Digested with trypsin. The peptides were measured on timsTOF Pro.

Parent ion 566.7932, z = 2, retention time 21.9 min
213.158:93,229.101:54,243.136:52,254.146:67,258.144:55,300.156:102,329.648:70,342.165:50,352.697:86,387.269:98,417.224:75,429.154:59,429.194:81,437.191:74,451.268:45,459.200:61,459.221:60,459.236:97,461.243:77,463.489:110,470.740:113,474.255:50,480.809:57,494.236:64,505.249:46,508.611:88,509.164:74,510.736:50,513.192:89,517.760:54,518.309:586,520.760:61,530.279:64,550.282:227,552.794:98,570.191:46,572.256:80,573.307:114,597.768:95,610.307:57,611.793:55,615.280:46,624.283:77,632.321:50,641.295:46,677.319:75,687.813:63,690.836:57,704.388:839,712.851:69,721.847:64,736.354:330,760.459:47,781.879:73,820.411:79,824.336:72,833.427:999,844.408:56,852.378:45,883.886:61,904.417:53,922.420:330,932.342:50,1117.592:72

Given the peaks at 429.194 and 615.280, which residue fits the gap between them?
The residue matching the gap of 186.086 is tryptophan (W), residue mass 186.079.

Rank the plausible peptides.
* DAIEWMIVR (0.99)

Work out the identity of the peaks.
833.427 y6 | 704.388 y5 | 518.309 y4 | 300.156 b3 | 387.269 y3 | 352.697 y5²⁺ | 429.194 b4 | 417.224 y6²⁺ | 530.279 int(WMIV) | 615.280 b5

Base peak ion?
Ion: y6. m/z: 833.427. Corresponds to the last 6 residues (EWMIVR), charge 1+.

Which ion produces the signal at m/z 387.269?
m/z 387.269, ion y3, the last 3 residues (IVR), charge 1+.

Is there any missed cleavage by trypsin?
None present.

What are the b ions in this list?
b3, b4 and b5.